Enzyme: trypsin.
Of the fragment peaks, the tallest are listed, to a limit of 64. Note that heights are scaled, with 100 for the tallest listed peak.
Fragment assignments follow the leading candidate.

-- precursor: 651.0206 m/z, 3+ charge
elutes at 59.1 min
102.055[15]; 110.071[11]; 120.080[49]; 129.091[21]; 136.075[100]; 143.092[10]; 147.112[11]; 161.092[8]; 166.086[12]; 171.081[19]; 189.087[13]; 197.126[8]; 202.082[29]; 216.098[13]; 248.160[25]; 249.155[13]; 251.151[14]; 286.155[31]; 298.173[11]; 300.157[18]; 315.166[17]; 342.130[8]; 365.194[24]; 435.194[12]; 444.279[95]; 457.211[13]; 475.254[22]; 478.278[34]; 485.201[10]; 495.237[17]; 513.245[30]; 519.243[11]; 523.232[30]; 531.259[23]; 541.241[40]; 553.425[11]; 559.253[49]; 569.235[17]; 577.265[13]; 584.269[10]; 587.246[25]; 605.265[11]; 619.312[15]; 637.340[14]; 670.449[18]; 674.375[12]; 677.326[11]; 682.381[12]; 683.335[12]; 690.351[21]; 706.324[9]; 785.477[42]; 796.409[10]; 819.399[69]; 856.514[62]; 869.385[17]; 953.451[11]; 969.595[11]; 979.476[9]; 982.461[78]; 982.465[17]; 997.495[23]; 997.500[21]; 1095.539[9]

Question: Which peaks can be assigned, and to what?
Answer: 147.112 (y1); 248.160 (y2); 444.279 (y4); 670.449 (y6); 785.477 (y7); 856.514 (y8); 969.595 (y9); 251.151 (b2); 365.194 (b3); 478.278 (b4); 690.351 (b6); 819.399 (b7); 982.461 (b8); 1095.539 (b9); 300.157 (int(LAD)); 342.130 (int(PDE)); 102.055 (immonium E); 110.071 (immonium H); 136.075 (immonium Y)

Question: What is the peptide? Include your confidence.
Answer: LHNIPDEYLADLLPVTK
ID confidence: very high
Other contenders: none in contention